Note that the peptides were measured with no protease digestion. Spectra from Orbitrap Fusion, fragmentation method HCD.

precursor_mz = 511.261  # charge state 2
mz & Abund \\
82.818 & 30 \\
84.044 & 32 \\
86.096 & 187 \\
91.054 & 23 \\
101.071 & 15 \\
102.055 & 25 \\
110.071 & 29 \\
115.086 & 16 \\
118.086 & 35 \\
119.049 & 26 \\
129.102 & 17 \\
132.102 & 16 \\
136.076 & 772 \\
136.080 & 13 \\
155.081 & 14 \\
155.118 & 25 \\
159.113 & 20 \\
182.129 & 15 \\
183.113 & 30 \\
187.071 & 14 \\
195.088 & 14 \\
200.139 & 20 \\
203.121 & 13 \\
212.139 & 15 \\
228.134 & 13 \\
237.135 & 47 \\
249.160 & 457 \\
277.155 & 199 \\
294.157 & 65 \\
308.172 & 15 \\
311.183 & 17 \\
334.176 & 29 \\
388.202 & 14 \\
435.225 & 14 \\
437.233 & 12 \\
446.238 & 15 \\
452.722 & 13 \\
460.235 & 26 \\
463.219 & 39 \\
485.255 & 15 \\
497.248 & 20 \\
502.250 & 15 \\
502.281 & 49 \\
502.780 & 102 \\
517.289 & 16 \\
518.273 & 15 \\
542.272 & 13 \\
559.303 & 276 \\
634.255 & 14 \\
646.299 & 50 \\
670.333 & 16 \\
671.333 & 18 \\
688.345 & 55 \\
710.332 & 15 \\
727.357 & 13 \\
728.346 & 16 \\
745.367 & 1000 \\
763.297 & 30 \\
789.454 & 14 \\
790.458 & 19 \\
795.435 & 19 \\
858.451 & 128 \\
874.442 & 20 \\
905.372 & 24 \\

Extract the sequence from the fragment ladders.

At charge 2+, a precursor m/z of 511.261 gives a neutral mass of 1020.507 Da.

y-ion series, C-terminus onward, starting at 19.018 (water plus a proton):
y1 118.086: +99.068 = V
y ion 502.281: +384.195 = a gap that this step does not resolve
y ion 559.303: +57.022 = G
y ion 688.345: +129.042 = E
y ion 745.367: +57.022 = G
y ion 858.451: +113.084 = L/I
Going from the last y ion to the whole peptide (MH+): 163.06 = Y

Stepping through the b ions from the N-terminus, beginning from a proton (1.007):
b2 277.155: +276.148 = possibly L/I + Y (order not shown)
b3 334.176: +57.021 = G
b4 463.219: +129.043 = E

So far the sequence reads YLGEG[384.195 Da]V, with masses in place of the unread parts. L is written for L/I.

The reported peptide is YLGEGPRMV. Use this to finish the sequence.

384.195 Da is PRM, whose residues add up to 384.194.
Its calculated mass is 1020.506 Da, and the precursor gives 1020.507.

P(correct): 99%
Peak identities: 84.044 [E-H2O immonium] | 86.096 [L/I immonium] | 102.055 [E immonium] | 118.086 [y1] | 136.076 [Y immonium] | 155.081 [int(GP)] | 187.071 [int(GE)] | 249.160 [a2] | 277.155 [b2] | 311.183 [int(GPR)] | 334.176 [b3] | 388.202 [y3-NH3] | 435.225 [a4] | 452.722 [b8^2] | 463.219 [b4] | 485.255 [y4-NH3] | 502.250 [precursor-H2O^2] | 502.281 [y4] | 542.272 [y5-NH3] | 559.303 [y5] | 670.333 [y6-H2O] | 688.345 [y6] | 727.357 [y7-H2O] | 728.346 [y7-NH3] | 745.367 [y7] | 858.451 [y8]